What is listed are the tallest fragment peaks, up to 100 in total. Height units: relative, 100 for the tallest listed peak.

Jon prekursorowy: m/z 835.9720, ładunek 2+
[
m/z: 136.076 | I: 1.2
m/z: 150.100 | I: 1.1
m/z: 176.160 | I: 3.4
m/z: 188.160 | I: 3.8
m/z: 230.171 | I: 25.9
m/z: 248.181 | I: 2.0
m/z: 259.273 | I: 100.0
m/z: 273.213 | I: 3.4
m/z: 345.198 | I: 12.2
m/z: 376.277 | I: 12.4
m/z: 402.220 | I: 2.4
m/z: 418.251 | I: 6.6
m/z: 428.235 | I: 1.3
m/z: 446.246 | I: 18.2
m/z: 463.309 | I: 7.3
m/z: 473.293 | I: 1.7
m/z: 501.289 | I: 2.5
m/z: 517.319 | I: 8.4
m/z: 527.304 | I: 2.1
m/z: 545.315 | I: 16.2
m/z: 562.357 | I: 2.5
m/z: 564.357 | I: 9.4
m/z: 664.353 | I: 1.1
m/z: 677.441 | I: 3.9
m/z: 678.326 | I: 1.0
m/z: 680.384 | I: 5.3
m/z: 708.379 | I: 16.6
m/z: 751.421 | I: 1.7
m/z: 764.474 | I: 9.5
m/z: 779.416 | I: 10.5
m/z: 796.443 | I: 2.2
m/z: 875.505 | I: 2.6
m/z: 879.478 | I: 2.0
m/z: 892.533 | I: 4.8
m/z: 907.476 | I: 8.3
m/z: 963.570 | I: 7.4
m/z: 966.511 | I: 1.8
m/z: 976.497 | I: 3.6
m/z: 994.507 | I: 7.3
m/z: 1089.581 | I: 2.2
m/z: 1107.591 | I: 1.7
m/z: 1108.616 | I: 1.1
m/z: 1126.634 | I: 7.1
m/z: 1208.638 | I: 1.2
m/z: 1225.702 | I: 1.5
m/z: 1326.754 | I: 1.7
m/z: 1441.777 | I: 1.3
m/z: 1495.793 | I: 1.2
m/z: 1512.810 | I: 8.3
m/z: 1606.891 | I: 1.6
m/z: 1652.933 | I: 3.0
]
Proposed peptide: [TMT6plex]-DTVYAQSLTSK[TMT6plex] [99%]
Elemental formula: C68[13C]8H125N15[15N]2O24 | Bond coverage: 10 of 10 | Protein: 5-methyltetrahydropteroyltriglutamate--homocysteine methyltransferase (metE, P80877) | Species: Bacillus subtilis | Stretches of unproven order: none
Assignments:
y1 376.28
y2 463.31
y3 564.36
y4 677.44
y5 764.47
y6 892.53
y7 963.57
y8 1126.63
y9 1225.70
y10 1326.75
b1 345.20
b2 446.25
b3 545.32
b4 708.38
b5 779.42
b6 907.48
b7 994.51
b8 1107.59
b9 1208.64
y6-NH3 875.51
y8-H2O 1108.62
b2-H2O 428.24
b3-H2O 527.30
b7-H2O 976.50
b8-H2O 1089.58
a2 418.25
a3 517.32
a4 680.38
a5 751.42
a6 879.48
a7 966.51
imm Y 136.08
cleaved tag 230.17

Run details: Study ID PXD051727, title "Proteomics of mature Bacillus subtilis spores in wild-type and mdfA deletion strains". The sample originates from Bacillus subtilis PY79. The sample: strain: PY79; material: mature spores; extract: high pH reversed-phase peptide fraction; fraction: 4. Digested with trypsin. Instrument | Orbitrap Fusion.